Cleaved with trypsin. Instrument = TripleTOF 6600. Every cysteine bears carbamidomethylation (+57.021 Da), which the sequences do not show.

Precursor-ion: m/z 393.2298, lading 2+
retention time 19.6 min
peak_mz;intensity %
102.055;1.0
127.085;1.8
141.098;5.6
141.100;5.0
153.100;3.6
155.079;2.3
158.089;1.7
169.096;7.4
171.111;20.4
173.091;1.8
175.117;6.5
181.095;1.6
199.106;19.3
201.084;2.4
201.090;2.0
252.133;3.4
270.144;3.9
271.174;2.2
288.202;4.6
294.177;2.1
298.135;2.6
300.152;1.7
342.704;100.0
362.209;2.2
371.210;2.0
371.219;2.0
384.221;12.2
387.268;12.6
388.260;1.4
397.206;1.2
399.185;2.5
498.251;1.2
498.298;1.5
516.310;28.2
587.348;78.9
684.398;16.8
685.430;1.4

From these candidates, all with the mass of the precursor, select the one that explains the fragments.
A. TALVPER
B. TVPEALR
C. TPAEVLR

TPAEVLR (C). In terms of matched b and y ions, the counts are 4 for A, 5 for B and 12 for C.

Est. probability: 0.99
Fragment assignments:
* 102.06 = imm E
* 141.10 = int PA-CO
* 158.09 = y1-NH3
* 169.10 = int PA
* 171.11 = a2
* 173.09 = int AE-CO
* 175.12 = y1
* 181.10 = b2-H2O
* 199.11 = b2
* 201.08 = int AE
* 252.13 = b3-H2O
* 270.14 = b3
* 271.17 = y2-NH3
* 288.20 = y2
* 294.18 = y5^2
* 298.14 = int PAE
* 300.15 = int AEV
* 342.70 = y6^2
* 384.22 = p-H2O^2
* 387.27 = y3
* 397.21 = int PAEV
* 399.19 = b4
* 498.25 = b5
* 498.30 = y4-H2O
* 516.31 = y4
* 587.35 = y5
* 684.40 = y6